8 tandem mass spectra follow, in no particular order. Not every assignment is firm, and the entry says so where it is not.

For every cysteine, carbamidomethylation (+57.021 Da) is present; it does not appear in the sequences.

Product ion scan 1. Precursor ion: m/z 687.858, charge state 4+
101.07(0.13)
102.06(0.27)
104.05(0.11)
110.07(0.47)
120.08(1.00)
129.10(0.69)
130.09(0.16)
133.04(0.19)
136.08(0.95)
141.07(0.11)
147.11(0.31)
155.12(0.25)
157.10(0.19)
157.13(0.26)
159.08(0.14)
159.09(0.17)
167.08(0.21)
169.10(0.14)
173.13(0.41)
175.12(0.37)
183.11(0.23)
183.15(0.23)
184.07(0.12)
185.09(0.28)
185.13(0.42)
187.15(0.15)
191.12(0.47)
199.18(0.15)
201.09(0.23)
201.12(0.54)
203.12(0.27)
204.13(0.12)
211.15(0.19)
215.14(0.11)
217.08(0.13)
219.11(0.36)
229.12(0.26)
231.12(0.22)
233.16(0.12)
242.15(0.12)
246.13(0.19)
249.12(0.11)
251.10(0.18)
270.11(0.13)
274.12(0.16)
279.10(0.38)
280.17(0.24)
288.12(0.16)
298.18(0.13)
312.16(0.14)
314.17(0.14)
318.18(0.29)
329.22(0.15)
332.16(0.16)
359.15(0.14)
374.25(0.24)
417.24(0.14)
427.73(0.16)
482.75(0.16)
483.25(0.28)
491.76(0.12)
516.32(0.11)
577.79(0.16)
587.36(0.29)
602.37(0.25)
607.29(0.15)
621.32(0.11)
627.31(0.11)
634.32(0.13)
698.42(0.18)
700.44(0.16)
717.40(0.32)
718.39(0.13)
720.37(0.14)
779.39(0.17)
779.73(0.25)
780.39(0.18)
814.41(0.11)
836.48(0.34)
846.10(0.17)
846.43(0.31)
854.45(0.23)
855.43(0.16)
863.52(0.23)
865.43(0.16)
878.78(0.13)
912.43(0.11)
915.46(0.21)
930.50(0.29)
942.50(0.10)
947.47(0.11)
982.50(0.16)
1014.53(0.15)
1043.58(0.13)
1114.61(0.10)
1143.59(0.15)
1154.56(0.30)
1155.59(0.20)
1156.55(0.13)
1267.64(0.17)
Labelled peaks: 147.11 = y1, 374.25 = y3, 602.37 = y5, 717.40 = y6, 854.45 = y7, 427.73 = y7++, 982.50 = y8, 491.76 = y8++, 1154.56 = y10, 577.79 = y10++, 1267.64 = y11, 634.32 = y11++, 779.39 = y20+++, 846.10 = y22+++, 211.15 = b2, 298.18 = b3, 129.10 = y1-H2O, 130.09 = y1-NH3, 201.12 = y2-NH3, 482.75 = y8-H2O++, 483.25 = y8-NH3++, 280.17 = b3-H2O, 183.15 = a2, 101.07 = imm Q, 104.05 = imm M, 110.07 = imm H, 133.04 = imm C(cam), 846.43 = y22+++ 13C
Top hit: LPSIPRPNMSICILGDQHDIDRAK with an M+2 precursor (prob. 75%) / LPSIPRPN[Deamidated]MSICILGDQHDIDRAK with an M+1 precursor (prob. 15%)

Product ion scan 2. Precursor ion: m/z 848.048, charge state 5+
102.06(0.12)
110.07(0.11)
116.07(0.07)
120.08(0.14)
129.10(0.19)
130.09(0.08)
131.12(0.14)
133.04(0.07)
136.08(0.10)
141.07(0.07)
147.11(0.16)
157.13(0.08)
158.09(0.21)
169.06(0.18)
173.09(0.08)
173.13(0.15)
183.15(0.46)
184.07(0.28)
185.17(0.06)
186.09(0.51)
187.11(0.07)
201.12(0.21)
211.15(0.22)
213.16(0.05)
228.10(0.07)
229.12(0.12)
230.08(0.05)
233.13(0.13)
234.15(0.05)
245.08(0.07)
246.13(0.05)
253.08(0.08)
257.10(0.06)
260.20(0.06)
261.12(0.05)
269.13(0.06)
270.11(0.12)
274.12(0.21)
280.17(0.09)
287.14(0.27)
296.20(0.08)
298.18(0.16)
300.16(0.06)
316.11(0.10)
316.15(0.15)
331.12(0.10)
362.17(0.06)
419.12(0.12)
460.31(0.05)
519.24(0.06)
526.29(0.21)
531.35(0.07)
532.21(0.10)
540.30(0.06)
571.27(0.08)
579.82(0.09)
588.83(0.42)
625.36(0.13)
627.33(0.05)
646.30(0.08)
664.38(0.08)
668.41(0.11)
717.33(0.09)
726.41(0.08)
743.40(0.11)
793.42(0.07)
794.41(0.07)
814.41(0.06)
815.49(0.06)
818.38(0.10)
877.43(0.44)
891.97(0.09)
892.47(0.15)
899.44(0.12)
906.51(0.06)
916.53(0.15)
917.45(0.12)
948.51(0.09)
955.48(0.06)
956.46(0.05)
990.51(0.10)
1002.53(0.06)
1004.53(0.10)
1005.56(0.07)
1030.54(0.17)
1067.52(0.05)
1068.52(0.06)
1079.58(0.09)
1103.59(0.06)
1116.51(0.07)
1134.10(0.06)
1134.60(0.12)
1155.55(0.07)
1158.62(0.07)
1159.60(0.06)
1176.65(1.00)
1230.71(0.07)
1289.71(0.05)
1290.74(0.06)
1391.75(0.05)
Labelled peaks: 147.11 = y1, 260.20 = y2, 460.31 = y4, 531.35 = y5, 668.41 = y6, 815.49 = y7, 916.53 = y8, 1079.58 = y9, 540.30 = y9++, 1176.65 = y10, 588.83 = y10++, 1289.71 = y11, 186.09 = b2, 287.14 = b3, 129.10 = y1-H2O, 130.09 = y1-NH3, 1158.62 = y10-H2O, 1159.60 = y10-NH3, 579.82 = y10-H2O++, 169.06 = b2-NH3, 269.13 = b3-H2O, 270.11 = b3-NH3, 794.41 = b8-H2O, 158.09 = a2, 280.17 = internal PIS-H2O, 298.18 = internal PIS, 300.16 = internal ALD, 316.11 = internal DEA, 316.15 = internal SLD, 362.17 = internal PYT, 526.29 = internal PISLD, 625.36 = internal PISLDV, 646.30 = internal PYTFH, 717.33 = internal PYTFHA, 102.06 = imm E, 110.07 = imm H, 120.08 = imm F, 136.08 = imm Y
Top hit: NATPISLDVTN[Deamidated]DEALDAEVAKHDLVISLIPYTFHATVIK with an M+1 precursor (prob. 55%) / NATPISLDVTNDEALDAEVAKHDLVISLIPYTFHATVIK with an M+2 precursor (prob. 35%)

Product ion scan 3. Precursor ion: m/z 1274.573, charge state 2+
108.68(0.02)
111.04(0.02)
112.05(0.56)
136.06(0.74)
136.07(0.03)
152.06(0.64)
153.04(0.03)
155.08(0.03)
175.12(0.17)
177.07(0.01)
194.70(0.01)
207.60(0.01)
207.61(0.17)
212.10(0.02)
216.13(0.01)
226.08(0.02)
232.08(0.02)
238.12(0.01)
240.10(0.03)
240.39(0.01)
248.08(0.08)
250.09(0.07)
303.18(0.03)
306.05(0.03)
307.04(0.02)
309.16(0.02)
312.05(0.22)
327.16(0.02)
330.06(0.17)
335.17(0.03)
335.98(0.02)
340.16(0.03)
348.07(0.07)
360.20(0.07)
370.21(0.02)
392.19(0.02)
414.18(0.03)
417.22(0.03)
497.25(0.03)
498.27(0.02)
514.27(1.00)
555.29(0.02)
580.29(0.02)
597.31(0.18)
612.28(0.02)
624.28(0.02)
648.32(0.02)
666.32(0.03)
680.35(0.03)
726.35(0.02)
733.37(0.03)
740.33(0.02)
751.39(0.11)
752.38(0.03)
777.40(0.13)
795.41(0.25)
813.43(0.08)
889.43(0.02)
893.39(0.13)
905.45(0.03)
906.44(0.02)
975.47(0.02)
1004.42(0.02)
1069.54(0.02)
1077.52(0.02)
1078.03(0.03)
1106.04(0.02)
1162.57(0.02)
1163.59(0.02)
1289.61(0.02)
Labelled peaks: 175.12 = y1, 303.18 = y2, 360.20 = y3, 417.22 = y4, 514.27 = y5, 893.39 = y8, 497.25 = y5-NH3, 597.31 = y6-H3PO4, 795.41 = y8-H3PO4, 1004.42 = y9-NH3, 414.18 = b5-H2O, 612.28 = b7-H2O, 740.33 = b8-H2O, 212.10 = internal GPG, 309.16 = internal GPGP, 340.16 = internal PGGQ, 136.07 = imm Y
Top hit: GYGPGPTQQQQQQQQPTT[Phospho]PGGQR with an M+1 precursor (prob. 80%)

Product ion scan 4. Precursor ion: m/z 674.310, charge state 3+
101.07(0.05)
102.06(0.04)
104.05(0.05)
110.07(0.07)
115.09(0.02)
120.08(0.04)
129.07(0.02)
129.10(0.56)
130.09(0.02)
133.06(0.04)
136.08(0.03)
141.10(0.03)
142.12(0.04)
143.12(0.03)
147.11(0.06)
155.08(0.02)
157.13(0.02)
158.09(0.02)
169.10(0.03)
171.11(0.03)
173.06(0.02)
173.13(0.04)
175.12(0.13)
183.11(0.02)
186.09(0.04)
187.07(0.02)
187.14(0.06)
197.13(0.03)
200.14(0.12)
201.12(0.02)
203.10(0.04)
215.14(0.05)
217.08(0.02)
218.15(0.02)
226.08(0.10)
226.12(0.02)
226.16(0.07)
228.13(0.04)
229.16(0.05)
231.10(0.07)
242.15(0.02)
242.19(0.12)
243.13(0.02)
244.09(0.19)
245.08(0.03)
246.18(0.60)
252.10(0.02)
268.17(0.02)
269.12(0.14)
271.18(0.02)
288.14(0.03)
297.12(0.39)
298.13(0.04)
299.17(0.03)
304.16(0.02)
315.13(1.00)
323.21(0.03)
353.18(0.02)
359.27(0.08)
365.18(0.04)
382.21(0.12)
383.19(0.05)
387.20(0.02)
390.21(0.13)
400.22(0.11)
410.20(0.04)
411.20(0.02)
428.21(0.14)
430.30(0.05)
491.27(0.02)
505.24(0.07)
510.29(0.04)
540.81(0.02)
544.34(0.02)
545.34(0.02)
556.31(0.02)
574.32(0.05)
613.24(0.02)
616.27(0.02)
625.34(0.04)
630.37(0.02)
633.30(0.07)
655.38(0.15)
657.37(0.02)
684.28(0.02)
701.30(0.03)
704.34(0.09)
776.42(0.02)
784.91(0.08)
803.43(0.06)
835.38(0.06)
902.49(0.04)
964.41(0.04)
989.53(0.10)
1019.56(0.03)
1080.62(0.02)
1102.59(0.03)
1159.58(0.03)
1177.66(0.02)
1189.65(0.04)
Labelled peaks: 175.12 = y1, 390.21 = y3, 505.24 = y4, 633.30 = y5, 704.34 = y6, 835.38 = y7, 964.41 = y8, 701.30 = b8, 158.09 = y1-NH3, 616.27 = y5-NH3, 613.24 = b7-NH3, 684.28 = b8-NH3, 115.09 = a2, 101.07 = imm Q, 102.06 = imm E, 104.05 = imm M
Top hit: AANCGGVAVSGLEMAQN[Deamidated]SQR (prob. 80%) / AANCGGVAVSGLEMAQNSQ[Deamidated]R (prob. 10%)

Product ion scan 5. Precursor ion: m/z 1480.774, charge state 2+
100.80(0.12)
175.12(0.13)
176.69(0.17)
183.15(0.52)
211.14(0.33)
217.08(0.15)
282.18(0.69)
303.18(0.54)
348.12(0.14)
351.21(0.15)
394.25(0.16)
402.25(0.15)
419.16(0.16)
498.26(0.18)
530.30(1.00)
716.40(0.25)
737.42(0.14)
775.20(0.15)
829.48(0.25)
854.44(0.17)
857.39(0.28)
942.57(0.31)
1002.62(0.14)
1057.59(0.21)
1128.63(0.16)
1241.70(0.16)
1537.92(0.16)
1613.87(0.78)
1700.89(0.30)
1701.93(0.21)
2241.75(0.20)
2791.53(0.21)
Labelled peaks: 175.12 = y1, 303.18 = y3, 402.25 = y4, 530.30 = y6, 716.40 = y8, 829.48 = y9, 942.57 = y10, 1057.59 = y11, 1128.63 = y12, 1241.70 = y13, 1613.87 = y16, 183.15 = internal PL-CO, 211.14 = internal PL, 217.08 = internal SE, 282.18 = internal PLA, 348.12 = internal SEM, 419.16 = internal ASEM, 498.26 = internal PLASE
Top hit: GMPLASEMLDTISPQFLADLLSVGAVGAR with an M+1 precursor (prob. 90%)
Elemental formula: C130H215N33O41S2
Bonds covered: 11 of 28
Order taken from the database: G1-S13, P14-F16, S22-V23, G24-A25, G27-A28

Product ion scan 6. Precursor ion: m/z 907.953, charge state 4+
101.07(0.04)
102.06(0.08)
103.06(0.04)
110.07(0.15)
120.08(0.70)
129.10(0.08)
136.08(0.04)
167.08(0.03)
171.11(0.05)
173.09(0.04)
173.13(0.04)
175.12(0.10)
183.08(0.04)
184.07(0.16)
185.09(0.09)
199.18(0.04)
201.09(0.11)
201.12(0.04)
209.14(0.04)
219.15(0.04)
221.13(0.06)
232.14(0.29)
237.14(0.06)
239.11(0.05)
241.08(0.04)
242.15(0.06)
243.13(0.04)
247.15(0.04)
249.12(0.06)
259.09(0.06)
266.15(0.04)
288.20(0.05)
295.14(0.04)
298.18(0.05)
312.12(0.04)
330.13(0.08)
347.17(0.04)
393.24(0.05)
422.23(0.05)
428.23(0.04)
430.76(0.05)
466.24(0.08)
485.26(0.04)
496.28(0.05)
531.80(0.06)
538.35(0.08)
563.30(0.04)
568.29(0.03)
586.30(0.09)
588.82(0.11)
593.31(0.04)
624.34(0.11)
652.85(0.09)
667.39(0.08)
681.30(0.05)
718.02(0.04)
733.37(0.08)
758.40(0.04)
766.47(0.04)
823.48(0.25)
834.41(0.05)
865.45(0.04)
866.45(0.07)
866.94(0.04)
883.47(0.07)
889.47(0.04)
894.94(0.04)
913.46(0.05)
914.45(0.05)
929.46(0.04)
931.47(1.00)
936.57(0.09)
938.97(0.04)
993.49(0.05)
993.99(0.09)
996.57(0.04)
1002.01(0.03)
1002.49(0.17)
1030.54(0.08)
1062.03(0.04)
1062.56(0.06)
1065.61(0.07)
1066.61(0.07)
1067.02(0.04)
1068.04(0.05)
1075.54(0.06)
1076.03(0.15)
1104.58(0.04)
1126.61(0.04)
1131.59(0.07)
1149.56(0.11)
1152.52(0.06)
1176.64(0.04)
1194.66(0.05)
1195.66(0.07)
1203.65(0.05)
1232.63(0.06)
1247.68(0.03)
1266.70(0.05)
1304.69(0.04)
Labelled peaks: 175.12 = y1, 232.14 = y2, 347.17 = y3, 733.37 = y6, 834.41 = y7, 931.47 = y8, 466.24 = y8++, 1030.54 = y9, 1131.59 = y10, 1232.63 = y11, 237.14 = b2, 393.24 = b3, 430.76 = b8++, 496.28 = b9++, 531.80 = b10++, 1176.64 = b11, 588.82 = b11++, 1247.68 = b12, 624.34 = b12++, 1304.69 = b13, 652.85 = b13++, 758.40 = b15++, 894.94 = b18++, 1002.49 = b20++, 1076.03 = b21++, 1149.56 = b22++, 913.46 = y8-H2O, 914.45 = y8-NH3, 929.46 = b19-H2O++, 993.49 = b20-H2O++, 993.99 = b20-NH3++, 1067.02 = b21-H2O++, 209.14 = a2, 171.11 = internal GL, 173.13 = internal LS-CO, 201.12 = internal LS, 219.15 = internal FV-CO, 247.15 = internal FV, 295.14 = internal FF, 298.18 = internal TVP, 101.07 = imm Q, 110.07 = imm H, 120.08 = imm F
Top hit: HVRPGLLSMANAGPNTN[Deamidated]GSQFFVTTVPTSWLDGR (prob. 95%)
Elemental formula: C160H246N46O49S
Bonds covered: 22 of 33
Order taken from the database: H1-V2, P4-S8, P14-N15, T16-G18, S19-Q20, S29-L31

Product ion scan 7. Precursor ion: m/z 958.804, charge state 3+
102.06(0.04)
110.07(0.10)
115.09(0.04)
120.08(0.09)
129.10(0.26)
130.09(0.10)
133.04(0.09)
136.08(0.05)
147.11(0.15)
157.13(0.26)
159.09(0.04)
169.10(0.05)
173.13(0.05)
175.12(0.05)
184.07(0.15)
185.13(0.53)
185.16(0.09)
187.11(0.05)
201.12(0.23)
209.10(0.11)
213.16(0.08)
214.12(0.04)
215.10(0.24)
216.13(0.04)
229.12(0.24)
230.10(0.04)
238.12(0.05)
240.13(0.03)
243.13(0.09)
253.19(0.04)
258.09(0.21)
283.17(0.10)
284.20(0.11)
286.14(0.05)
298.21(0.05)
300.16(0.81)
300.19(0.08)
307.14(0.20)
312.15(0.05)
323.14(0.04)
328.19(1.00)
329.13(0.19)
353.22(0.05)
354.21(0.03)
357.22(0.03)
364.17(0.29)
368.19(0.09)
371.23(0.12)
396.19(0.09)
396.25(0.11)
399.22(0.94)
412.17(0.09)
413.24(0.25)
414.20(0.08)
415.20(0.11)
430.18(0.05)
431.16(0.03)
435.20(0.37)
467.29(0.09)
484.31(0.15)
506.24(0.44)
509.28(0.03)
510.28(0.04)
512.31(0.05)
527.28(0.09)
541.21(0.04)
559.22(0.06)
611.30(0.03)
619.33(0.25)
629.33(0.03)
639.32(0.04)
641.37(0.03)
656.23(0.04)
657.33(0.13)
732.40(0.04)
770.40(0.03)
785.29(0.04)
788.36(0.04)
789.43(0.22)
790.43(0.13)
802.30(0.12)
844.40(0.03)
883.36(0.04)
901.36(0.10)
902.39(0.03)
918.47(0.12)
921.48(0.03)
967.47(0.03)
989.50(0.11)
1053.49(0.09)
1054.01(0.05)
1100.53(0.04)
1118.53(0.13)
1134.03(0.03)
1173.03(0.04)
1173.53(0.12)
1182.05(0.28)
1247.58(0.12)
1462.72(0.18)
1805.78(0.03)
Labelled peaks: 147.11 = y1, 307.14 = y2, 364.17 = y3, 435.20 = y4, 506.24 = y5, 619.33 = y6, 732.40 = y7, 789.43 = y8, 918.47 = y9, 989.50 = y10, 1118.53 = y11, 1247.58 = y12, 1462.72 = y14, 967.47 = y18++, 1053.49 = y20++, 1182.05 = y22++, 215.10 = b2, 328.19 = b3, 399.22 = b4, 512.31 = b5, 129.10 = y1-H2O, 130.09 = y1-NH3, 1100.53 = y11-H2O, 1173.03 = y22-H2O++, 1173.53 = y22-NH3++, 187.11 = a2, 300.19 = a3, 371.23 = a4, 484.31 = a5, 157.13 = internal IA-CO, 185.13 = internal IA, 201.12 = internal DI-CO, 216.13 = internal SK, 229.12 = internal DI, 230.10 = internal PC-CO, 258.09 = internal PC, 284.20 = internal GLL, 298.21 = internal IAL, 300.16 = internal DIA, 329.13 = internal PCA, 413.24 = internal DIAL, 430.18 = internal PCAT, 102.06 = imm E, 133.04 = imm C(cam)
Top hit: VDIALPCATQN[Deamidated]EVSKEEAEGLLAAGCK (prob. 55%) / VDIALPCATQ[Deamidated]NEVSKEEAEGLLAAGCK (prob. 35%)

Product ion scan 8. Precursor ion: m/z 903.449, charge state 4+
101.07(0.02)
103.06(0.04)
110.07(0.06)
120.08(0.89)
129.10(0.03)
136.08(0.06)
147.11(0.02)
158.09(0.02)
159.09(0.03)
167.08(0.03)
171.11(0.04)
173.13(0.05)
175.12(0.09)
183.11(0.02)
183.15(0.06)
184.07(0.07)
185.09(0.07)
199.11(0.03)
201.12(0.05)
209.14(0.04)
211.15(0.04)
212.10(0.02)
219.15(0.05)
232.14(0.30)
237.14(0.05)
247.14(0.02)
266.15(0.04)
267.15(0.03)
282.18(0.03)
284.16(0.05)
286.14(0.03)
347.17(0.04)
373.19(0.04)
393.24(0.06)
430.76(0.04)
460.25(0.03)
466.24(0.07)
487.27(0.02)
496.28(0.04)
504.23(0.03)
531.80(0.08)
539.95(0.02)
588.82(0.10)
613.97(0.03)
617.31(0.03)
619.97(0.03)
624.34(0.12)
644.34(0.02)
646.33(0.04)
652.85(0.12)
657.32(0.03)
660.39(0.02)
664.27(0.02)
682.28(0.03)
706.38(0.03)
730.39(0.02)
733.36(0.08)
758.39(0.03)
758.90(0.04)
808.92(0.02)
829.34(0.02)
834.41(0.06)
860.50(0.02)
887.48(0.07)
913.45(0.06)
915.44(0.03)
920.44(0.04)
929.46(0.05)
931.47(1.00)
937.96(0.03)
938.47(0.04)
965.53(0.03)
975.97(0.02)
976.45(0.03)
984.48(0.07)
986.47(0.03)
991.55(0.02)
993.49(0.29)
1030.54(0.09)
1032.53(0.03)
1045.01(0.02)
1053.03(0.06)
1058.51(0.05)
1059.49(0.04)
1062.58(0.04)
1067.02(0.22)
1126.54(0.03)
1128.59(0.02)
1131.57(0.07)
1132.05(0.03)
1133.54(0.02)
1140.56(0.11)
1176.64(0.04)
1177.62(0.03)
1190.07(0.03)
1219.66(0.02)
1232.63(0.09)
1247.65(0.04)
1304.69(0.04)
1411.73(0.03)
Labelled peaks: 175.12 = y1, 232.14 = y2, 347.17 = y3, 460.25 = y4, 646.33 = y5, 733.36 = y6, 834.41 = y7, 931.47 = y8, 466.24 = y8++, 1030.54 = y9, 1131.57 = y10, 1232.63 = y11, 237.14 = b2, 393.24 = b3, 660.39 = b6, 430.76 = b8++, 991.55 = b9, 496.28 = b9++, 1062.58 = b10, 531.80 = b10++, 1176.64 = b11, 588.82 = b11++, 624.34 = b12++, 1304.69 = b13, 652.85 = b13++, 758.39 = b15++, 808.92 = b16++, 929.46 = b19++, 619.97 = b19+++, 993.49 = b20++, 1067.02 = b21++, 1140.56 = b22++, 158.09 = y1-NH3, 913.45 = y8-H2O, 487.27 = b9-H2O++, 644.34 = b13-NH3++, 920.44 = b19-H2O++, 984.48 = b20-H2O++, 1058.51 = b21-NH3++, 1132.05 = b22-NH3++, 209.14 = a2, 171.11 = internal GL, 173.13 = internal LS-CO, 183.11 = internal LS-H2O, 199.11 = internal PT, 201.12 = internal LS, 212.10 = internal PN, 219.15 = internal FV-CO, 247.14 = internal FV, 286.14 = internal PTS, 101.07 = imm Q, 110.07 = imm H, 120.08 = imm F, 159.09 = imm W
Top hit: HVRPGLLSMANAGPNTN[Ammonia-loss]GSQFFVTTVPTSWLDGR (prob. 65%)

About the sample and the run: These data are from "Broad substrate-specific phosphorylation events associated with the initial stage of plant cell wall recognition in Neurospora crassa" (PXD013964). The biological source of the sample is Neurospora crassa. Enzyme used for proteolysis: trypsin. Instrument: Q Exactive.